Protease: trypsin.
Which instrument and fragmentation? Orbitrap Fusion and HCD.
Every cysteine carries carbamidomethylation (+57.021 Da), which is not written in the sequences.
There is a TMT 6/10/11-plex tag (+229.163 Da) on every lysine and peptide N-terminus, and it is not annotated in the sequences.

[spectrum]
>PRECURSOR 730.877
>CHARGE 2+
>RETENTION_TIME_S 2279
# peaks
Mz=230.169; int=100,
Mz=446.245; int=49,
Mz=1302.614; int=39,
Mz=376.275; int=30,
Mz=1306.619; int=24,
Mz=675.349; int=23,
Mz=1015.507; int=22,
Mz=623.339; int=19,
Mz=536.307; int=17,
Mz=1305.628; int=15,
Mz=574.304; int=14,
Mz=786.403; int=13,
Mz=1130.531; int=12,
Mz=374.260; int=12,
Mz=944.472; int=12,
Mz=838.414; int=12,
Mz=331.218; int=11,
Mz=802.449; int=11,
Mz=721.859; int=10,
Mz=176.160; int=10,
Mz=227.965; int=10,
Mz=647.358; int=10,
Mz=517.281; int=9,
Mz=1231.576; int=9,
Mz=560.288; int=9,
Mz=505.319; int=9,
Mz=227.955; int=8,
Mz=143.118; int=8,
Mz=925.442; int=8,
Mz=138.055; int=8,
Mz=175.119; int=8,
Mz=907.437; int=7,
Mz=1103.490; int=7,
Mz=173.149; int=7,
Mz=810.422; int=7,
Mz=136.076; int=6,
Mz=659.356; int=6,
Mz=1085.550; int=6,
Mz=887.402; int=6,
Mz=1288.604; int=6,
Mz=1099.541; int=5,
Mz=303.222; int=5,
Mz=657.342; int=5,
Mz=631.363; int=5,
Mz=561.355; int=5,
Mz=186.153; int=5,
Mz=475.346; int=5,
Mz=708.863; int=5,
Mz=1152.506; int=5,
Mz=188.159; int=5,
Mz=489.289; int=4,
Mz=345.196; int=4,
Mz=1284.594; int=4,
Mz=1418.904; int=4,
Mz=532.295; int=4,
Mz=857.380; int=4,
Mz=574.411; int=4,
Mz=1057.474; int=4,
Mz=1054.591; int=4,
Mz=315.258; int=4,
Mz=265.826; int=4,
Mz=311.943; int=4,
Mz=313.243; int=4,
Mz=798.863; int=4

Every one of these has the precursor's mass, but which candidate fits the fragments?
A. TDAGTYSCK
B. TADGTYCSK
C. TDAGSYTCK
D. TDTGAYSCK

Result: A, TDAGTYSCK. Matched b and y ions per candidate: 14 for A, 10 for B, 10 for C and 11 for D.

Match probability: 99%
Peak identities: 136.076 imm Y, 230.169 whole tag, 303.222 a1, 331.218 b1, 376.275 y1, 446.245 b2, 489.289 a3, 517.281 b3, 536.307 y2, 574.304 b4, 623.339 y3, 647.358 a5, 657.342 b5-H2O, 675.349 b5, 786.403 y4, 810.422 a6, 838.414 b6, 907.437 b7-H2O, 925.442 b7, 944.472 y6, 1015.507 y7, 1130.531 y8